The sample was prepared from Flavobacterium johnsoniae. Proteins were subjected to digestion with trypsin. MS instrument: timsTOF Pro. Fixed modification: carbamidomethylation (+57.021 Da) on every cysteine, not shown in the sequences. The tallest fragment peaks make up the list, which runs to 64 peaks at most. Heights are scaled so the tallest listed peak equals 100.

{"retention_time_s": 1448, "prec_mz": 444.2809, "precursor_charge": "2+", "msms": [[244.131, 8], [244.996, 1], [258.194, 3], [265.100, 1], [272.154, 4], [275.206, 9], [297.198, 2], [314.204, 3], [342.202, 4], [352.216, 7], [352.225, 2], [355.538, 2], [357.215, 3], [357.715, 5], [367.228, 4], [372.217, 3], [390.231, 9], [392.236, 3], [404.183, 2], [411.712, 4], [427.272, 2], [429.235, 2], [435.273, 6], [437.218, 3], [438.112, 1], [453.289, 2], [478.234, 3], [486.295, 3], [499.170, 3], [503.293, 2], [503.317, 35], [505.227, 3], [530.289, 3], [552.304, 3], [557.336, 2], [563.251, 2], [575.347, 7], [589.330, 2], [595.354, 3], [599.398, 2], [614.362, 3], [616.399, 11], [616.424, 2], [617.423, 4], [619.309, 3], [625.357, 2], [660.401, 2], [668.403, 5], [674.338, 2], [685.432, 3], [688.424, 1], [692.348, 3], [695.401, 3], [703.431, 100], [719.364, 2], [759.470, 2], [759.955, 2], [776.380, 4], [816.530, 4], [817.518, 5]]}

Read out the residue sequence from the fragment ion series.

Precursor m/z 444.2809, charge 2+, neutral mass 886.547 Da.

From a start of water plus a proton (19.018), the y ions read from the C-terminal end:
y2 275.206: +256.188 = possibly K + K
y3 390.231: +115.025 = D
y4 503.317: +113.086 = L/I
y5 616.399: +113.082 = L/I
y6 703.431: +87.032 = S
Final y -> MH+: 184.12 = perhaps A + L/I (order unknown)

Together the steps give [184.12 Da]SLLD[256.188 Da], with each open stretch written as its mass. Each L may be isoleucine.

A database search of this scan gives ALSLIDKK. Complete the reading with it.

The gap of 184.12 is AL, calculated 184.121.
The gap of 256.188 is KK, calculated 256.190.
The whole peptide comes to 886.549 Da, against 886.547 measured.

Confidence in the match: 99%
Peaks accounted for: y2 +KK = 275.206; y3 +D = 390.231; y4 +I = 503.317; y5 +L = 616.399; y6 +S = 703.431; y6(2+) = 352.225; b3 +ALS = 272.154; y3-H2O = 372.217; y4-NH3 = 486.295; y6-H2O = 685.432; b4-H2O = 367.228; prec-H2O(2+) = 435.273; internal LSL = 314.204; internal LID = 342.202; internal SLID = 429.235